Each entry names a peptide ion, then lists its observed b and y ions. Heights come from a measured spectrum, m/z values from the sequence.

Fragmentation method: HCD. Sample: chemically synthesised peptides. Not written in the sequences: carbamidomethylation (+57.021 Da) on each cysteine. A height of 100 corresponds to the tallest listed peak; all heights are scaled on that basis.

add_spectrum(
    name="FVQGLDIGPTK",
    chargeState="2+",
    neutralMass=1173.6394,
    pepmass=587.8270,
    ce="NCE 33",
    peak_list=[(147.113, 10, "y1"), (247.144, 46, "b2"), (248.160, 3, "y2"), (345.213, 32, "y3"), (372.219, 2, "y7(2+)"), (375.203, 12, "b3"), (402.235, 99, "y4"), (432.224, 4, "b4"), (464.759, 9, "y9(2+)"), (514.293, 2, "y10(2+)"), (515.319, 58, "y5"), (630.346, 35, "y6"), (660.335, 2, "b6"), (743.430, 14, "y7"), (800.451, 100, "y8"), (928.510, 58, "y9"), (1027.578, 7, "y10")]
)

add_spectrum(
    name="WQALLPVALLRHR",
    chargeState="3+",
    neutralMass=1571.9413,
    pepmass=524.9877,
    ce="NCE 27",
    peak_list=[(175.119, 2, "y1"), (315.145, 13, "b2"), (386.182, 4, "b3"), (481.306, 10, "y8(2+)"), (537.848, 8, "y9(2+)"), (594.390, 18, "y10(2+)"), (629.909, 100, "y11(2+)"), (693.938, 22, "y12(2+)"), (694.447, 17, "y5")]
)

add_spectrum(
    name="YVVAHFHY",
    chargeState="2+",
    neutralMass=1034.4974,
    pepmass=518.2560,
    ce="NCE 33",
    peak_list=[(182.081, 35, "y1"), (263.139, 100, "b2"), (302.137, 16, "y4(2+)"), (319.140, 93, "y2"), (337.656, 19, "y5(2+)"), (362.207, 11, "b3"), (387.190, 31, "y6(2+)"), (427.719, 3, "b7(2+)"), (433.245, 2, "b4"), (436.724, 15, "y7(2+)"), (466.208, 46, "y3"), (570.303, 4, "b5"), (603.267, 38, "y4"), (674.305, 59, "y5"), (717.372, 5, "b6"), (773.373, 92, "y6"), (854.431, 3, "b7"), (872.441, 16, "y7")]
)

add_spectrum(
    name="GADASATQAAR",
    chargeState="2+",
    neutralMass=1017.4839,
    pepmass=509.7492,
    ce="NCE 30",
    peak_list=[(129.066, 24, "b2"), (175.119, 7, "y1"), (244.093, 64, "b3"), (246.156, 7, "y2"), (273.653, 3, "y5(2+)"), (315.130, 12, "b4"), (317.193, 14, "y3"), (352.688, 3, "y7(2+)"), (402.162, 8, "b5"), (445.252, 15, "y4"), (546.299, 46, "y5"), (617.337, 61, "y6"), (704.369, 100, "y7"), (775.406, 26, "y8"), (890.433, 26, "y9")]
)